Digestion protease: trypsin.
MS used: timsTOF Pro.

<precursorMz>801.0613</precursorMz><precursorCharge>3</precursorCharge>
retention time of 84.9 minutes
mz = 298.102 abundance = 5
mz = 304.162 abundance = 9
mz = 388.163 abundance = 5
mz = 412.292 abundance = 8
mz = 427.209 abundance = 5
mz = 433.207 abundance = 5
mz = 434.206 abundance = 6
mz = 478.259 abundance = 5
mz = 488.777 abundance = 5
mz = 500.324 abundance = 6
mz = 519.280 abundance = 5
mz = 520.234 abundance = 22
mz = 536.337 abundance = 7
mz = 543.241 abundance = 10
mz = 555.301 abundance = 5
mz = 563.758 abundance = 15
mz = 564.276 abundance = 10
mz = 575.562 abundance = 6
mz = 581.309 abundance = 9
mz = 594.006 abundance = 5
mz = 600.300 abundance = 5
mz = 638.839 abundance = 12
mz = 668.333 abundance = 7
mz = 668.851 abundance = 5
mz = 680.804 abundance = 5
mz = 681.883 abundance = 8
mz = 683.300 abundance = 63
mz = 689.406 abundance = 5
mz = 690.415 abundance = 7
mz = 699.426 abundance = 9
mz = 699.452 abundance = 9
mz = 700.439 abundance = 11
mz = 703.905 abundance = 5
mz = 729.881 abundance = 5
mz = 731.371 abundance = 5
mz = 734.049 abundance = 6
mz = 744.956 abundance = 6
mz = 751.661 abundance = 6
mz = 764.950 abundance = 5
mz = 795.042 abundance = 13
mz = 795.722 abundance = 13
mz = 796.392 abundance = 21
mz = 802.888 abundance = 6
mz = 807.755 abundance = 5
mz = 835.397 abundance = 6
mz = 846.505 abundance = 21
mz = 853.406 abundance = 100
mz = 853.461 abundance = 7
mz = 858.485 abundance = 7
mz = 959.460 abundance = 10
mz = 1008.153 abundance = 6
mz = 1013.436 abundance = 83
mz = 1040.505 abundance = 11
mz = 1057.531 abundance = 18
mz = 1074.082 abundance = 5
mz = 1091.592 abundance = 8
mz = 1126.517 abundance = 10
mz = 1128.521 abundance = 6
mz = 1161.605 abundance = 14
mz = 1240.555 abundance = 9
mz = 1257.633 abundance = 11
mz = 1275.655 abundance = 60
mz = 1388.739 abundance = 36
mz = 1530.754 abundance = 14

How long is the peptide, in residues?
21 residues in total.

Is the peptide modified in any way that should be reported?
Reportable modification: yes; carbamidomethylation on C14.

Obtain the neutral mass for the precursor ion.
Mass (neutral) 2400.162 Da, computed as (m/z − 1.00728) × 3.

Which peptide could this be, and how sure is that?
KLGLSSLFEDANLC[Carbamidomethyl]GLYSEER, probability 99%

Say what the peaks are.
y2: 304.162
int NLC[Carbamidomethyl]: 388.163
b4: 412.292
y7^2+: 427.209
y3: 433.207
y4: 520.234
y9^2+: 563.758
b11^2+: 581.309
y5: 683.300
b7: 699.452
y6: 796.392
y7-18: 835.397
b8: 846.505
y7: 853.406
y8: 1013.436
b19-18^2+: 1040.505
y9: 1126.517
y20-17^2+: 1128.521
b11: 1161.605
y10: 1240.555
b12-18: 1257.633
b12: 1275.655
b13: 1388.739
b14-18: 1530.754